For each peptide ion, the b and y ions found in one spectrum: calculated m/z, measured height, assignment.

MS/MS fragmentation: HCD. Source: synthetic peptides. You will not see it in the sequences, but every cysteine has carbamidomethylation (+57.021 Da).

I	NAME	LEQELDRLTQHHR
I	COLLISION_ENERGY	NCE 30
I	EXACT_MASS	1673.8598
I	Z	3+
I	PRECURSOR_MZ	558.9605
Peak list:
175.119;12 "y1"
225.122;2 "y3^2"
243.134;16 "b2"
312.178;3 "y2"
371.193;2 "b3"
449.237;4 "y3"
474.268;11 "y7^2"
531.781;8 "y8^2"
577.295;3 "y4"
588.323;17 "y9^2"
652.845;37 "y10^2"
678.343;4 "y5"
716.874;100 "y11^2"
750.881;1 "b12^2"
781.395;53 "y12^2"
//

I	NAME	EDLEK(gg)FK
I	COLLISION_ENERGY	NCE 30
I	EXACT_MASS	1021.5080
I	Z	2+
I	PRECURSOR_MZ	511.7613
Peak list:
147.113;39 "y1"
245.077;37 "b2"
294.181;70 "y2"
333.184;3 "y4^2"
358.161;9 "b3"
389.727;17 "y5^2"
447.240;3 "y6^2"
536.319;95 "y3"
665.362;100 "y4"
778.446;49 "y5"
893.473;19 "y6"
//

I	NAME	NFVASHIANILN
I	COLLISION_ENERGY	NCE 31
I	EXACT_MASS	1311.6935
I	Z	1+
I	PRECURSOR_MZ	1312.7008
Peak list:
262.119;9 "b2"
361.187;15 "b3"
432.224;11 "b4"
519.256;11 "b5"
656.315;100 "b6"
769.399;98 "b7"
794.452;18 "y7"
840.436;57 "b8"
881.484;11 "y8"
952.521;5 "y9"
954.479;80 "b9"
1067.563;82 "b10"
1180.647;31 "b11"
//

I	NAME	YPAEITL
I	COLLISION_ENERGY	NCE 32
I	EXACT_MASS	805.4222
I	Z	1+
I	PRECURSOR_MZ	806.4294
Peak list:
233.150;9 "y2"
261.123;29 "b2"
332.160;30 "b3"
461.203;100 "b4"
574.287;29 "b5"
643.366;9 "y6"
675.335;5 "b6"
//

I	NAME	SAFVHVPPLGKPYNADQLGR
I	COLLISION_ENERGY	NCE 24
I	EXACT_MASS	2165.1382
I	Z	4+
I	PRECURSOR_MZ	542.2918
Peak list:
159.076;31 "b2"
175.119;1 "y1"
232.140;8 "y2"
271.640;2 "b5^2"
294.659;2 "y5^2"
306.145;5 "b3"
321.174;6 "b6^2"
330.177;1 "y6^2"
345.224;13 "y3"
369.700;9 "b7^2"
405.213;2 "b4"
418.227;7 "b8^2"
473.283;18 "y4"
474.769;2 "b9^2"
476.925;5 "y13^3"
503.279;3 "b10^2"
509.276;87 "y14^3"
517.257;8 "y9^2"
526.952;1 "b15^3"
542.272;31 "b5"
565.295;2 "b16^3"
587.985;10 "y16^3"
588.310;24 "y5"
609.815;19 "y11^2"
621.008;8 "y17^3"
641.341;37 "b6"
659.347;6 "y6"
664.683;7 "b19^3"
666.357;13 "y12^2"
670.030;80 "y18^3"
693.709;11 "y19^3"
697.385;2 "b13^2"
714.883;42 "y13^2"
738.393;5 "b7"
754.406;8 "b14^2"
763.410;100 "y14^2"
773.390;1 "y7"
789.925;3 "b15^2"
812.944;9 "y15^2"
847.438;5 "b16^2"
881.473;2 "y16^2"
911.468;2 "b17^2"
1033.506;9 "y9"
//

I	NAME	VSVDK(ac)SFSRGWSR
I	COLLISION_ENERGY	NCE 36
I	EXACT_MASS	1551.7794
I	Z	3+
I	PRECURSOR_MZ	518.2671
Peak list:
175.119;9 "y1"
187.108;12 "b2"
262.151;2 "y2"
374.696;1 "y6^2"
448.230;4 "y3"
491.746;10 "y8^2"
505.252;4 "y4"
576.799;59 "y9^2"
634.313;59 "y10^2"
683.847;52 "y11^2"
727.363;100 "y12^2"
//

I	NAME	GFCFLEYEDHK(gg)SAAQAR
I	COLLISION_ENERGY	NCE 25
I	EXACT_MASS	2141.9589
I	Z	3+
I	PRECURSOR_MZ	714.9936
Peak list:
175.119;4 "y1"
205.097;8 "b2"
365.128;29 "b3"
374.215;1 "y3"
445.252;2 "y4"
491.762;6 "y8^2"
512.196;4 "b4"
516.289;4 "y5"
549.276;9 "y9^2"
603.321;11 "y6"
613.797;12 "y10^2"
625.280;4 "b5"
695.329;41 "y11^2"
754.323;3 "b6"
759.850;64 "y12^2"
816.392;82 "y13^2"
845.459;6 "y7"
889.926;100 "y14^2"
969.942;72 "y15^2"
982.518;3 "y8"
1097.545;3 "y9"
//

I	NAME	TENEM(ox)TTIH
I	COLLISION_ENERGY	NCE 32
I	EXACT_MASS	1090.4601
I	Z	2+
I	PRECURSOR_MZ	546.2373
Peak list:
156.077;100 "y1"
231.098;93 "b2"
269.161;32 "y2"
370.208;17 "y3"
471.256;36 "y4"
618.292;43 "y5"
747.334;28 "y6"
861.377;95 "y7"
//

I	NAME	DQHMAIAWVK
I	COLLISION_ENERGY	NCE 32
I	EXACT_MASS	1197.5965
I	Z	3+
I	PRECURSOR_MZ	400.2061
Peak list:
147.113;43 "y1"
216.634;1 "y3^2"
244.093;2 "b2"
246.181;71 "y2"
252.152;4 "y4^2"
256.600;3 "b4^2"
292.118;2 "b5^2"
308.694;1 "y5^2"
381.152;89 "b3"
432.261;44 "y3"
478.263;3 "y8^2"
503.298;100 "y4"
512.192;49 "b4"
583.229;70 "b5"
616.382;16 "y5"
687.419;9 "y6"
696.313;7 "b6"
767.350;2 "b7"
818.459;4 "y7"
//